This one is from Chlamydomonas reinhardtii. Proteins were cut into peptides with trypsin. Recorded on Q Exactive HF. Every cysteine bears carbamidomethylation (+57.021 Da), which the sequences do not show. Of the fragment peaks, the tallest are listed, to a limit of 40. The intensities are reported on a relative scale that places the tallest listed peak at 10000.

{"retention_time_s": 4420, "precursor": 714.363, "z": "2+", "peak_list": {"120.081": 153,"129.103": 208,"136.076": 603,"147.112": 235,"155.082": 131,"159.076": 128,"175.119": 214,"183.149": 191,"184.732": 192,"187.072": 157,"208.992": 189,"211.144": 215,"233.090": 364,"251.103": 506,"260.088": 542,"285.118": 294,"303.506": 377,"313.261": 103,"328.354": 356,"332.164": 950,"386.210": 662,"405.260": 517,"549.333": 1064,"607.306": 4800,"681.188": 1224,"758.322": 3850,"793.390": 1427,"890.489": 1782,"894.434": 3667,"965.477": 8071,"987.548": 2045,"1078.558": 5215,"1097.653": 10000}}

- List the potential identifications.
  YSVLATWPDFTK
ID confidence: high, 99%
Other contenders: -

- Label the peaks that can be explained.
  120.081: F immonium
129.103: y(1)-H2O
136.076: Y immonium
147.112: y(1)
233.090: b(2)-H2O
251.103: b(2)
332.164: b(3)-H2O
607.306: y(5)
793.390: y(6)
894.434: y(7)
965.477: y(8)
1078.558: y(9)

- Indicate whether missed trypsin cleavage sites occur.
  It has none.

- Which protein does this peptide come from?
  Mitochondrial NADH:ubiquinone oxidoreductase 19 kDa subunit (CHLRE_09g416150v5, Q6QAY3), residues 117 to 128.